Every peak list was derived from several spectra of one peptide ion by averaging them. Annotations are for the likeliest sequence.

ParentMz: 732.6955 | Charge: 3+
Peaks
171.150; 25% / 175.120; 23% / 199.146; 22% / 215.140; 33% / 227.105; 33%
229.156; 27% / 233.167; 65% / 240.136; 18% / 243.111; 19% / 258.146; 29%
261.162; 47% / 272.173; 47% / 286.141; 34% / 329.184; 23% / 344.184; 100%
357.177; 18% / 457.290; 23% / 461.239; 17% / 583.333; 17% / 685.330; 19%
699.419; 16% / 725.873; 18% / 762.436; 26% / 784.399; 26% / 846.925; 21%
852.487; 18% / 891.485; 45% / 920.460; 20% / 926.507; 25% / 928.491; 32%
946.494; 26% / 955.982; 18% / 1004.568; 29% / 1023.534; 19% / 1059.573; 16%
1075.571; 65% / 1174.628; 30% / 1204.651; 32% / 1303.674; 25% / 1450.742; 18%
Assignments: 175.12 = y1, 272.17 = y2, 457.29 = y4, 699.42 = y6, 928.49 = y8, 1174.63 = y10, 1303.67 = y11, 1450.74 = y12, 725.87 = y12^2+, 846.93 = y14^2+, 920.46 = y15^2+, 955.98 = y16^2+, 286.14 = b3, 357.18 = b4, 258.15 = a3, 329.18 = a4
Match: N[Deamidated]GLAFNQFEVFNDELGKPR
Chance of being right: 99%
Formula: C99H146N26O31
Bond coverage: 11 of 18
From protein: Holo-[acyl-carrier-protein] synthase (acpS, P24224)
Location: 70-88
Organism: Escherichia coli
Order not shown by the fragments: N1-L3, N6-Q7, V10-F11, N12-D13, E14-L15, G16-K17

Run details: Material from Escherichia coli was analysed. Fragmentation method: HCD.